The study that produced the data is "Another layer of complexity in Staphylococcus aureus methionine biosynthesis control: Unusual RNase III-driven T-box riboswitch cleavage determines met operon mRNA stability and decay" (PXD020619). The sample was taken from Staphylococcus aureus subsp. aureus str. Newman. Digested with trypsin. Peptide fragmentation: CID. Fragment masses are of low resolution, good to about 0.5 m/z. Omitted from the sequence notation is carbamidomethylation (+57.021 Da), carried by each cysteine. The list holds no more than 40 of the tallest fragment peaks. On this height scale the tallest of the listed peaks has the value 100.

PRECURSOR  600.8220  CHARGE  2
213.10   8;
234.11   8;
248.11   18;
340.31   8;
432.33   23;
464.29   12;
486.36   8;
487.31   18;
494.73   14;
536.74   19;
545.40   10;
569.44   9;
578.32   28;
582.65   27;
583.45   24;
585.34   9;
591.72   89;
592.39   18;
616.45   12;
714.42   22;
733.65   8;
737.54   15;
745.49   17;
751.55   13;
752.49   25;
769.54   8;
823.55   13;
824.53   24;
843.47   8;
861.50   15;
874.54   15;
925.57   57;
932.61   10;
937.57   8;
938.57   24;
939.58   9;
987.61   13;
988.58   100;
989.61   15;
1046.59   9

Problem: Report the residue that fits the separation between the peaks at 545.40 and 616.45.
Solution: It works out to 71.05, which fits alanine (A) (residue mass 71.04).

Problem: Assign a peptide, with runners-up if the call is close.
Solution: IVNEEALGYGK[+8.0142]
Match confidence: 0.99
Alternatives: none found

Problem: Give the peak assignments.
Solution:
988.58,y9+
591.72,p-H2O++
752.49,b7-NH3+
432.33,y4+
745.49,y7+
874.54,y8+
494.73,y9++
751.55,b7-H2O+
616.45,y6+
545.40,y5+
585.34,b5+
1046.59,b10+
213.10,b2+
769.54,b7+

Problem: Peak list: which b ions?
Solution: b2, b5, b7 and b10.

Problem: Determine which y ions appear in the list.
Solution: y4, y5, y6, y7, y8 and y9.

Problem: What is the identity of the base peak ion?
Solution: Identity of m/z 988.58: y9+ - the last 9 residues (NEEALGYGK), charge 1+.